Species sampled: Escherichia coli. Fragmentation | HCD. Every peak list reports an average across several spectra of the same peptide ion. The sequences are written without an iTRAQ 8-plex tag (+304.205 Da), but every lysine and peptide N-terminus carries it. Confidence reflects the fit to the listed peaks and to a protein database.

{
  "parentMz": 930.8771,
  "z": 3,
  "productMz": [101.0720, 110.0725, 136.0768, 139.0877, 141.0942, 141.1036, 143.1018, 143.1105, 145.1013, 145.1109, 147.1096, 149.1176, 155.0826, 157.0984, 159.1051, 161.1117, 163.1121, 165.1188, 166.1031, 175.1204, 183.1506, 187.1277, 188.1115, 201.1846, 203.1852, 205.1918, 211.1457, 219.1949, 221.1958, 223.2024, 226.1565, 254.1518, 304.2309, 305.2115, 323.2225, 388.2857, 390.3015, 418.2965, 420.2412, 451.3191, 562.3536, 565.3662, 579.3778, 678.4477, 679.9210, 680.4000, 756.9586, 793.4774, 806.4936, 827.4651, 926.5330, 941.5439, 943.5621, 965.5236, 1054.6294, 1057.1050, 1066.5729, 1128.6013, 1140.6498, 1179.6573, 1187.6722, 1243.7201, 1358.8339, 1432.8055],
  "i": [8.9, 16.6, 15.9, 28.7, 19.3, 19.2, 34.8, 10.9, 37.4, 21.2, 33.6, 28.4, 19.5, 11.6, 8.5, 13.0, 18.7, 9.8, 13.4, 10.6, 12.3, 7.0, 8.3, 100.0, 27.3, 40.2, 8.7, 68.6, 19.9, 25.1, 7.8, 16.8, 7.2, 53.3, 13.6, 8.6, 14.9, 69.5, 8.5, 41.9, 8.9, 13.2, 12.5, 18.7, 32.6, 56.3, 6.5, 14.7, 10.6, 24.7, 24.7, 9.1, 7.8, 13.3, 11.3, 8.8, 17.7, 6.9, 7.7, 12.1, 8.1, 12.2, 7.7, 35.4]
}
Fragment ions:
451.3191 → y1
579.3778 → y2
678.4477 → y3
793.4774 → y4
965.5236 → y6
1066.5729 → y7
1179.6573 → y8
1432.8055 → y11
418.2965 → b1
565.3662 → b2
680.4000 → b3
827.4651 → b4
926.5330 → b5
1358.8339 → b6
679.9210 → b6++
756.9586 → b8++
806.4936 → b9++
1057.1050 → b14++
562.3536 → y2-NH3
390.3015 → a1
254.1518 → int(PGV)
101.0720 → imm Q
305.2115 → intact tag
Best candidate: IFDFVKPGVITGDDVQK [firm]
Modifications: only the fixed ones; Elemental formula: C108[13C]21H208N29[15N]3O35; Calculated monoisotopic mass: 2789.6095 Da; Matched intensity: 40%; Bonds covered: 14 of 16; Source protein: Fructose-bisphosphate aldolase class 2 (fbaA, P0AB71); Location: 4-20; Protein's organism: Escherichia coli; Residues whose order the peaks leave open: P7-G8, G12-D13